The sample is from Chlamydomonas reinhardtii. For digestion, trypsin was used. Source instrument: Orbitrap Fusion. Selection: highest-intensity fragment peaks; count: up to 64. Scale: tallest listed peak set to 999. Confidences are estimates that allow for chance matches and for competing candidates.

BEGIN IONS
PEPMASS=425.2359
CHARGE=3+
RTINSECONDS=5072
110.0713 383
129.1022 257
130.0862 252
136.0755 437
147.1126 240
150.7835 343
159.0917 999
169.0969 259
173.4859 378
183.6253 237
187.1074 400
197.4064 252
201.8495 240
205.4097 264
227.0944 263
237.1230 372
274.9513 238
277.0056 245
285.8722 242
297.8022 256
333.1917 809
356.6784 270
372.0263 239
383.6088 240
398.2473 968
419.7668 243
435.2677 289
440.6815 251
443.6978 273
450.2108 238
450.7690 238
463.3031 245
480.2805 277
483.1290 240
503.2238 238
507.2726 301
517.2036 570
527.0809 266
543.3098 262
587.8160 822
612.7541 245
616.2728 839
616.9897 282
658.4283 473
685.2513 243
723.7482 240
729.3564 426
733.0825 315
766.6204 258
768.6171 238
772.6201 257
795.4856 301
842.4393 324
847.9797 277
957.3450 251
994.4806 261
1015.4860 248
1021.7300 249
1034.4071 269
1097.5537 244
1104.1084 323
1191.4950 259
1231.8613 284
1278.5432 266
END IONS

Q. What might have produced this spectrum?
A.
1. VDTYHVILWK (near certain)

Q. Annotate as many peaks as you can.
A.
110.0713  imm. H
129.1022  y1-H2O
130.0862  y1-NH3
136.0755  imm. Y
147.1126  y1
159.0917  imm. W
187.1074  a2
333.1917  y2
398.2473  y6²⁺
463.3031  HVIL internal
517.2036  DTYH internal
587.8160  y9²⁺
616.2728  b5
658.4283  y5
795.4856  y6

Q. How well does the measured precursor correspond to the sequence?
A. m/z (calc) = 425.2362; error = -0.6 ppm.

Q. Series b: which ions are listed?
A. b5.

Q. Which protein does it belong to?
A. Dynein 11 kDa light chain, flagellar outer arm (Q39579), residues 100 to 109.

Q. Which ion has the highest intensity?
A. Assignment for m/z 159.0917: imm. W, i.e. the immonium ion of tryptophan.